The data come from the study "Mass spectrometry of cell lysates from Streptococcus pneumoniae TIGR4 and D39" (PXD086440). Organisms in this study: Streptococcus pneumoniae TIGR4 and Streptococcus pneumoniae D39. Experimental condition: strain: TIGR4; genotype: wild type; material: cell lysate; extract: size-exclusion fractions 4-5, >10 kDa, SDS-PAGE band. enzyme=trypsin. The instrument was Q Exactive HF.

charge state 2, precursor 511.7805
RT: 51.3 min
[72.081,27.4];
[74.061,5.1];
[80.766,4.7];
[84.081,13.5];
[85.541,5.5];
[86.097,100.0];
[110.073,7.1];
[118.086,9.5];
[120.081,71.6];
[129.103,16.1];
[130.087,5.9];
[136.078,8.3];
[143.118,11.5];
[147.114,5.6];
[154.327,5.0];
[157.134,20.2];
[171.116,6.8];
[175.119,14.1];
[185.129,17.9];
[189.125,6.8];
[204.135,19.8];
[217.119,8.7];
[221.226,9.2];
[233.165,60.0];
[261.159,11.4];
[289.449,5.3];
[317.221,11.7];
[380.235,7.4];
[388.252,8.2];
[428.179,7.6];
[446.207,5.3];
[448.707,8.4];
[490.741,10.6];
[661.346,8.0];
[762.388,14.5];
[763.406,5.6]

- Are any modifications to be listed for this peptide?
  No, none to report.

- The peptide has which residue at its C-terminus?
  That is lysine (K).

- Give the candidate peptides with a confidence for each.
  LFTGSEALGK [0.99]

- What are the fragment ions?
  74.061 (T immonium); 84.081 (K-17 immonium); 86.097 (L/I immonium); 120.081 (F immonium); 129.103 (y1-18); 130.087 (y1-17); 147.114 (y1); 157.134 (AL-28 internal); 185.129 (AL internal); 204.135 (y2); 233.165 (a2); 261.159 (b2); 317.221 (y3); 388.252 (y4); 661.346 (y7); 762.388 (y8)

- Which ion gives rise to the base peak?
  Assignment for m/z 86.097: L/I immonium, i.e. the immonium ion of leucine or isoleucine.

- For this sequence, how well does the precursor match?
  The theoretical value, m/z 511.7795, yields a relative error of +2.0 ppm.